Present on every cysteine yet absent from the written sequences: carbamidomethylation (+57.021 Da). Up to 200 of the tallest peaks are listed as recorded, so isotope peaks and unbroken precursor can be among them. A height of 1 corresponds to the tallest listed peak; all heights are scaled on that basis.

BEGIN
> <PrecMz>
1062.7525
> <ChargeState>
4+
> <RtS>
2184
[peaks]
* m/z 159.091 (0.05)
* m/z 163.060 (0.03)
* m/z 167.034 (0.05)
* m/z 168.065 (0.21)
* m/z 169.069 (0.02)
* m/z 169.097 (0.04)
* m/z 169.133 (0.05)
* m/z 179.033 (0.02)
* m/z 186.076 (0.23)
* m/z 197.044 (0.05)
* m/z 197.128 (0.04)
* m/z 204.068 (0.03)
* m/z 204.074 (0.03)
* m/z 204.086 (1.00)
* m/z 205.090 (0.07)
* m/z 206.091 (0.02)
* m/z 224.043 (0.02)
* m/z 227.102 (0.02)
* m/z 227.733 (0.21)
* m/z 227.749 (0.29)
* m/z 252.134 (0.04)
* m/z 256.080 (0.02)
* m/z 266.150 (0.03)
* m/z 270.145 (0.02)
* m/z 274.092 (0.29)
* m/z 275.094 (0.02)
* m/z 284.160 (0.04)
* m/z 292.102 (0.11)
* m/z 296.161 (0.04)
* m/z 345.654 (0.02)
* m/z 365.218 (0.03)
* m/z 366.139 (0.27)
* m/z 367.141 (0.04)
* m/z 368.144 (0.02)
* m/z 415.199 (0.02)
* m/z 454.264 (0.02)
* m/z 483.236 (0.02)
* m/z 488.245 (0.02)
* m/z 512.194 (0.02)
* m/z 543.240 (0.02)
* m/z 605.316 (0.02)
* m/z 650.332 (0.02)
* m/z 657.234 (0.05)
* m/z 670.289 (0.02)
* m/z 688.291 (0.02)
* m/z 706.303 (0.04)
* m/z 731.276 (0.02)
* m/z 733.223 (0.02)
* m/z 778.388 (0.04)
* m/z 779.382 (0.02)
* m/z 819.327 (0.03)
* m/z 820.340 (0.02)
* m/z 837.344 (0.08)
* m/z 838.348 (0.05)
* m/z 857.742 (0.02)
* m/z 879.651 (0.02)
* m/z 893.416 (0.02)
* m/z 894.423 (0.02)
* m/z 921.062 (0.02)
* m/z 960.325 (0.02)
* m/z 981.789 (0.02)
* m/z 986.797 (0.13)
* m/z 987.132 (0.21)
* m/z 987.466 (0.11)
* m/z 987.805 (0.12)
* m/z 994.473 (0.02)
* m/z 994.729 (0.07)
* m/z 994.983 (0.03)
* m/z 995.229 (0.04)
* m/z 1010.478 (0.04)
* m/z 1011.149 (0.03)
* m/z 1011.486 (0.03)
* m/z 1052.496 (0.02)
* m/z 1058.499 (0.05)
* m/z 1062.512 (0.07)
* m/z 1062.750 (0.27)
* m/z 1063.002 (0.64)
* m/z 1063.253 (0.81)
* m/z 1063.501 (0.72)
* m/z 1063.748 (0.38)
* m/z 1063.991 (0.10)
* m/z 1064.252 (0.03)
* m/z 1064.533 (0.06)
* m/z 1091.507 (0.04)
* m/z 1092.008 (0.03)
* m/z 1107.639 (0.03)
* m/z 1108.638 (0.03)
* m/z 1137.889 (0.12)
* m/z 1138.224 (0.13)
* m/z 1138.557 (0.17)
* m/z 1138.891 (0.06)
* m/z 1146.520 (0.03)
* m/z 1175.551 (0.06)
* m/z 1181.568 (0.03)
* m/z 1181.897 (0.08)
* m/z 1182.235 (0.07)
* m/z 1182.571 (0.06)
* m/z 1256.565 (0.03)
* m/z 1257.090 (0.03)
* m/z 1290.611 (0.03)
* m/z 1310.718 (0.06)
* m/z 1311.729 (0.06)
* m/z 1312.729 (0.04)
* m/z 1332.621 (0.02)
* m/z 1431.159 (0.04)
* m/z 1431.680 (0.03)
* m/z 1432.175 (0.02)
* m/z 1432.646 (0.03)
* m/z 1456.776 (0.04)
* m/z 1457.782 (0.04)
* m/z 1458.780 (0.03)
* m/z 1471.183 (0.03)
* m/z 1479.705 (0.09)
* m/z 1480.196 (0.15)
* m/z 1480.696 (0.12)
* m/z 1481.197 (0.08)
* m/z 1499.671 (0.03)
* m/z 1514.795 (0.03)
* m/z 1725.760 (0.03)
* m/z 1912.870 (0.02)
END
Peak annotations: y6 650.332, y8 +QD 893.416, y13 1499.671, y15 +PE 1725.760, y25 2+ 1431.159, y26 2+ +P 1479.705, y26 3+ 986.797, y27 3+ +A 1010.478, y31 3+ 1137.889, y32 3+ +M 1181.568, y36 4+ 994.473, b6 543.240, b7 +Y 706.303, b8 +M 837.344, b13 1290.611, y20-NH3 2+ 1146.520, y26-NH3 2+ 1471.183, b7-H2O 688.291, b8-H2O 819.327, p-NH3 4+ 1058.499, p 4+ 1062.750, immonium W 159.091, b8 isotope 838.348, y8 isotope 894.423, y26 3+ isotope 987.132, y26 3+ 2nd isotope 987.466, y26 3+ 3rd isotope 987.805, y36 4+ isotope 994.729, y36 4+ 2nd isotope 994.983, y36 4+ 3rd isotope 995.229, p 4+ isotope 1063.002, p 4+ 2nd isotope 1063.253, p 4+ 3rd isotope 1063.501, y31 3+ isotope 1138.224, y31 3+ 2nd isotope 1138.557, y31 3+ 3rd isotope 1138.891, y32 3+ isotope 1181.897, y32 3+ 2nd isotope 1182.235, y32 3+ 3rd isotope 1182.571, y26 2+ isotope 1480.196, y26 2+ 2nd isotope 1480.696, y26 2+ 3rd isotope 1481.197
What it could be:
1. GSEPATYMPVSVAPPTPAWQPETKPEPAWHDQDETSSVK	90%
Elemental formula: C189H279N47O63S | Error: +0.4 ppm | Bonds covered: 11 of 38 | Observed mass: 4246.981 Da

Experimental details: Proteins were cut into peptides with trypsin. Fragmentation used: HCD.